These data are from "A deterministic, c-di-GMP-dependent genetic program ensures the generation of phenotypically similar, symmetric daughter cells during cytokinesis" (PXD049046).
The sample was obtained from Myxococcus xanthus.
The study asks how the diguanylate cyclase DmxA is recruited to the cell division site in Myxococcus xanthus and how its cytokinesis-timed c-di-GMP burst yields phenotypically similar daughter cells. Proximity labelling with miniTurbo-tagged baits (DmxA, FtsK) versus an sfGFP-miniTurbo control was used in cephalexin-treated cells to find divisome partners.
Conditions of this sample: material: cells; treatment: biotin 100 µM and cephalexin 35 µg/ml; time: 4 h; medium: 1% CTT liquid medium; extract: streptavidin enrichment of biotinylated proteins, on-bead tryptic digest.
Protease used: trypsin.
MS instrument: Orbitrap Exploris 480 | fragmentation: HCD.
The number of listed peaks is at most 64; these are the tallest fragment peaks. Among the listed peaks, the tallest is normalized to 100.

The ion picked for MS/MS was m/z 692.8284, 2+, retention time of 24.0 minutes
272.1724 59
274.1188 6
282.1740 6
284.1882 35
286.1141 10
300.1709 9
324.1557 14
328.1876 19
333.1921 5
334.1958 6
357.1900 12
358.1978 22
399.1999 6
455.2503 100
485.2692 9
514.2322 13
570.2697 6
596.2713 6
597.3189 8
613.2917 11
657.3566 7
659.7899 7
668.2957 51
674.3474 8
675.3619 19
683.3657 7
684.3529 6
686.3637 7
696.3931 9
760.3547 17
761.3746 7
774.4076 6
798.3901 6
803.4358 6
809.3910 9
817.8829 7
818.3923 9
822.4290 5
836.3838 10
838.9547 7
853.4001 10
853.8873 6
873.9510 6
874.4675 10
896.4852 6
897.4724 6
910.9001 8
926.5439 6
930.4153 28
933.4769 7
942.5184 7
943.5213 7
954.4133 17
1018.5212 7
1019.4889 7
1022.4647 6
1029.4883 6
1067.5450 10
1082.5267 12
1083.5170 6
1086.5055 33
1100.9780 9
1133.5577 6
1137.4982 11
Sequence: NGNLDVTTDPPEL
Match probability: 0.90
PTMs: none
Calculated monoisotopic mass: 1383.6518 Da
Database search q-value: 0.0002
Source protein: Uncharacterized protein (HNV28_21800, A0A7Y4IKE5)
Protein positions: 103-115
Residues whose order the peaks leave open: N1-N3, P11-L13
Peak labels:
286.1141  b3
324.1557  int. PPE
328.1876  int. LDV
358.1978  y3
399.1999  b4
455.2503  y4
514.2322  b5
570.2697  y5
596.2713  b6-NH3
613.2917  b6
930.4153  b9